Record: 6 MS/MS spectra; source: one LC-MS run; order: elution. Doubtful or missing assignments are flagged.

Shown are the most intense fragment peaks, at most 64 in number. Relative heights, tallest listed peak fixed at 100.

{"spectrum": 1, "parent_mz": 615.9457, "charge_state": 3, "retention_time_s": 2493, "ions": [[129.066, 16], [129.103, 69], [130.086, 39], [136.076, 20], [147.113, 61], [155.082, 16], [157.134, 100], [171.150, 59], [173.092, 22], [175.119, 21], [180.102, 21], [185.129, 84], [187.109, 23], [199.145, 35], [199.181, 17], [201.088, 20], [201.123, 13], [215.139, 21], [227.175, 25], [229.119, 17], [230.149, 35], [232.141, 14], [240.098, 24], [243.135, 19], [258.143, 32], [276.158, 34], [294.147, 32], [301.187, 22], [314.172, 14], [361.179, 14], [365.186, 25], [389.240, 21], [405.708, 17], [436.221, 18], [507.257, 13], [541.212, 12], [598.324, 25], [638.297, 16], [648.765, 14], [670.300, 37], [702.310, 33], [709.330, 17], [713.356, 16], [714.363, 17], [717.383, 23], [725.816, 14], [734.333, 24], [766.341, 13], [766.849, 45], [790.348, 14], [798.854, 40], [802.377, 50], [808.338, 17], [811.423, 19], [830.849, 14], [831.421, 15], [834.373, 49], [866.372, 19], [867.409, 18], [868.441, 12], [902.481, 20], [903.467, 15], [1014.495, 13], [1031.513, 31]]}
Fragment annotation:
147.11: y1 +K
365.19: y3 +SM
436.22: y4 +A
507.26: y5 +A
702.31: y12^2
766.34: y13^2 +Q
830.85: y14^2 +E
866.37: y15^2 +A
185.13: b2 +LA
314.17: b3 +E
129.10: y1-18
130.09: y1-17
670.30: y12-64^2
734.33: y13-64^2
798.85: y14-64^2
834.37: y15-64^2
157.13: a2
136.08: imm. Y
766.85: y13^2 iso1
Possible sequences:
  LAEQAERYDDM(ox)AASMK as its M+1 isotope (prob. 99%)

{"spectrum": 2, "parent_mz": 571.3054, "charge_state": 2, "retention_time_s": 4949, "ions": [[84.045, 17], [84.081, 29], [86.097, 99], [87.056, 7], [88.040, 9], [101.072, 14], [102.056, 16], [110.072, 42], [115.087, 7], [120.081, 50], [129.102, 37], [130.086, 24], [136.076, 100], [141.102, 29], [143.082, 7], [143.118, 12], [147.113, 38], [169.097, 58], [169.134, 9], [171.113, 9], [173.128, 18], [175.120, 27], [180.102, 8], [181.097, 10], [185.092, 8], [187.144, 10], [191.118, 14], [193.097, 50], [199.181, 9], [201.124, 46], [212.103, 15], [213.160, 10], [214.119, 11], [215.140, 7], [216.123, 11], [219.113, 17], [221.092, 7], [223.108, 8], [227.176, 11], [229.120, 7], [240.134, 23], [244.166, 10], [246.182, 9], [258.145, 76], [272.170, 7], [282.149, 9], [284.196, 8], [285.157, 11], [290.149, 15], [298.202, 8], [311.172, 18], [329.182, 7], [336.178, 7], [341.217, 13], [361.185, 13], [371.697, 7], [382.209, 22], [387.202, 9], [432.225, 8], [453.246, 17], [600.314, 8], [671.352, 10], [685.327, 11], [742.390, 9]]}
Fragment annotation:
258.15: y3 +PAA
329.18: y4 +A
219.11: b2 +FA
290.15: b3 +A
361.19: b4 +A
432.23: b5 +A
600.31: b7 +PA
671.35: b8 +A
742.39: b9 +A
143.08: y2-18
240.13: y3-18
311.17: y4-18
191.12: a2
120.08: imm. F
Possible sequences:
  FAAAAPAAAAAPAA (prob. 99%)

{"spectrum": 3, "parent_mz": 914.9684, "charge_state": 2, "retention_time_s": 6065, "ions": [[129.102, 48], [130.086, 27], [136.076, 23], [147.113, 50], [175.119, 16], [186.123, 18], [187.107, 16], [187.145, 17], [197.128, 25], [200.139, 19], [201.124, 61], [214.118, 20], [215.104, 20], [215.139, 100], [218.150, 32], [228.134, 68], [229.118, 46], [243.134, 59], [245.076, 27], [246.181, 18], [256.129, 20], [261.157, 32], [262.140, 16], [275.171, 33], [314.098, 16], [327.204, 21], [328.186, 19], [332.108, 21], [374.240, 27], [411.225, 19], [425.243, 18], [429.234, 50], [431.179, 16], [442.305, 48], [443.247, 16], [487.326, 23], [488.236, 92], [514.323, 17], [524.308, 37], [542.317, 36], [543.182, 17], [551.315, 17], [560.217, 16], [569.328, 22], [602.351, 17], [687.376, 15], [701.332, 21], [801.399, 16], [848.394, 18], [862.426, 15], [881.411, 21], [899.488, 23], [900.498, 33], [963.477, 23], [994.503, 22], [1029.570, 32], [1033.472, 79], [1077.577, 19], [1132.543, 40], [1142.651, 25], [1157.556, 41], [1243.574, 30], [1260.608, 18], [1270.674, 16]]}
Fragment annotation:
147.11: y1 +K
218.15: y2 +A
275.17: y3 +G
848.39: y8
1033.47: y10 +GQ
1132.54: y11 +V
1260.61: y12 +Q
243.13: b2 +EI
569.33: b5 +INV
129.10: y1-18
130.09: y1-17
200.14: y2-18
201.12: y2-17
1243.57: y12-17
551.32: b5-18
215.14: a2
327.20: int(INV)
Possible sequences:
  EIINVQVGQC(cam)GN(deam)QIGAK (prob. 60%)
  EIINVQVGQ(deam)C(cam)GNQIGAK (prob. 15%)
  EIINVQVGQC(cam)GNQ(deam)IGAK (prob. 15%)
Positional isomers that this scan does not fully resolve.

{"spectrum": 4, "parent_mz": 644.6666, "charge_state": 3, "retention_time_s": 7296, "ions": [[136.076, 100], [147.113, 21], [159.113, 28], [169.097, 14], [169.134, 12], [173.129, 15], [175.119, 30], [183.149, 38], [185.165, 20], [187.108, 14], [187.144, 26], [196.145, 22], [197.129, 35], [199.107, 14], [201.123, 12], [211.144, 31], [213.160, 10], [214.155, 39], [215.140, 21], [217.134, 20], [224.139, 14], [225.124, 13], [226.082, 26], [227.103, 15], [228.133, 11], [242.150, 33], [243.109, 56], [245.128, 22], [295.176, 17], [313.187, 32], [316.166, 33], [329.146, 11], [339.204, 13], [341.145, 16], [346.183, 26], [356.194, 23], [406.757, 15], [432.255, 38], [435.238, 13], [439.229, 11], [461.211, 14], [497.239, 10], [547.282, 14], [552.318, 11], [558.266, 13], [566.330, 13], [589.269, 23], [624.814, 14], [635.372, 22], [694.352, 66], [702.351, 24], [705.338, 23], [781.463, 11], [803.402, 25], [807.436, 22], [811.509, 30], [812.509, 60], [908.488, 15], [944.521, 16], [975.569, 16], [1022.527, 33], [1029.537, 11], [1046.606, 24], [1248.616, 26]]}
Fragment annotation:
175.12: y1 +R
432.26: y3 +AK(cm)
547.28: y4 +D
694.35: y5 +F
807.44: y6 +I
908.49: y7 +T
1022.53: y8 +N
1248.62: y10 +PE
624.81: y10^2
243.11: b2 +NQ
356.19: b3 +L
226.08: b2-17
439.23: b4-18
552.32: b5-18
341.15: int(NPE)
702.35: int(PENTIF)
Possible sequences:
  NQLTINPENTIFDAK(cm)R (prob. 75%)

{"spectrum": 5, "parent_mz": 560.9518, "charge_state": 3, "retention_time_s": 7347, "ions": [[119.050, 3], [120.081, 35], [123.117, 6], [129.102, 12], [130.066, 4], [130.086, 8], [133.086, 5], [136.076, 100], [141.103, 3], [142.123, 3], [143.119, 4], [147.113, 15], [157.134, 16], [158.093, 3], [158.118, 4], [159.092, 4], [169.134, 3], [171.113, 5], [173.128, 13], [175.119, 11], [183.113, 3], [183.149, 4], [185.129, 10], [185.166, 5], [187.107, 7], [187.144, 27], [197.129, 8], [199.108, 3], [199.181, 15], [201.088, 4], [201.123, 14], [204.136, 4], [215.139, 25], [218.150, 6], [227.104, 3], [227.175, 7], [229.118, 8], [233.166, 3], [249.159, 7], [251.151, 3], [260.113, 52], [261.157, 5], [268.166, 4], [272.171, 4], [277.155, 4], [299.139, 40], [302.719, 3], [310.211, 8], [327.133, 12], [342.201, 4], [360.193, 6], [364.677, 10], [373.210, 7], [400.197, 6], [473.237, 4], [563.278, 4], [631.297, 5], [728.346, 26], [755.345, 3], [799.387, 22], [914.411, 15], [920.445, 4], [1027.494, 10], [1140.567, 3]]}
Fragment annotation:
631.30: y5
728.35: y6 +P
364.68: y6^2
799.39: y7 +A
400.20: y7^2
914.41: y8 +D
1027.49: y9 +I
327.13: b2 +YY
299.14: a2
187.14: int(IT-28)
197.13: int(IT-18)
199.18: int(II-28)
201.12: int(ID-28)
215.14: int(IT)
227.18: int(II)
229.12: int(ID)
249.16: int(YI-28)
277.16: int(YI)
342.20: int(IID)
120.08: imm. F
136.08: imm. Y
Possible sequences:
  YYITIIDAPGHRDF (prob. 99%)

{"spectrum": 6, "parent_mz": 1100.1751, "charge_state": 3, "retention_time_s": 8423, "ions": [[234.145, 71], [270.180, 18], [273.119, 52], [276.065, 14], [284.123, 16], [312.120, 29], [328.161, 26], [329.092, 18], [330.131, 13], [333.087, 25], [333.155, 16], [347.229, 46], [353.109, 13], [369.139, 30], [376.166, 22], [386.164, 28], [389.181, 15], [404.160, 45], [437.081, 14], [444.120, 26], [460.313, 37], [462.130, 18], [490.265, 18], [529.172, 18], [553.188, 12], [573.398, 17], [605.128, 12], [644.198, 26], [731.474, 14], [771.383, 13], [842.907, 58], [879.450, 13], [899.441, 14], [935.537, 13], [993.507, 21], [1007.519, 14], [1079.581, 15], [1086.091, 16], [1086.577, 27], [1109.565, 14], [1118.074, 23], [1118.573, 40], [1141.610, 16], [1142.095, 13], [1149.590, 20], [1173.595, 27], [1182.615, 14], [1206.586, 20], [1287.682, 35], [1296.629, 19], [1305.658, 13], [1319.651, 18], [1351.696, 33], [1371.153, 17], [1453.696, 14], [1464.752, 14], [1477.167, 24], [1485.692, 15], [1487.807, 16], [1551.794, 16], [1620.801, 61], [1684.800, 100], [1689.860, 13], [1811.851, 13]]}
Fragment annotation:
234.15: y2 +SK
347.23: y3 +I
460.31: y4 +L
573.40: y5 +L
731.47: y7 +GT
935.54: y9 +GM(ox)
1079.58: y11 +GS
1351.70: y15
1551.79: y17 +SL
1118.57: y23^2
1182.62: y24^2 +Q
330.13: b3 +EAE
1487.81: y17-64
1007.52: y21-18^2
1086.58: y23-64^2
1109.57: y23-18^2
1173.60: y24-18^2
312.12: b3-18
369.14: b4-18
529.17: b5-18
644.20: b6-18
273.12: int(GGGT)
333.09: int(GC(cam)D)
333.16: int(QGF)
462.13: int(EGC(cam)D)
Possible sequences:
  EAEGC(cam)DC(cam)LQGFQ(deam)LTHSLGGGTGSGM(ox)GTLLISK (prob. 60%)
  EAEGC(cam)DC(cam)LQ(deam)GFQLTHSLGGGTGSGM(ox)GTLLISK (prob. 15%)
Positional isomers that this scan does not fully resolve.

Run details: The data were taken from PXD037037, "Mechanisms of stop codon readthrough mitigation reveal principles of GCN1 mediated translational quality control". Species listed for the study: Caenorhabditis elegans and Homo sapiens. Digestion protease: trypsin. Instrument used: Q Exactive HF. Fragmentation used: HCD.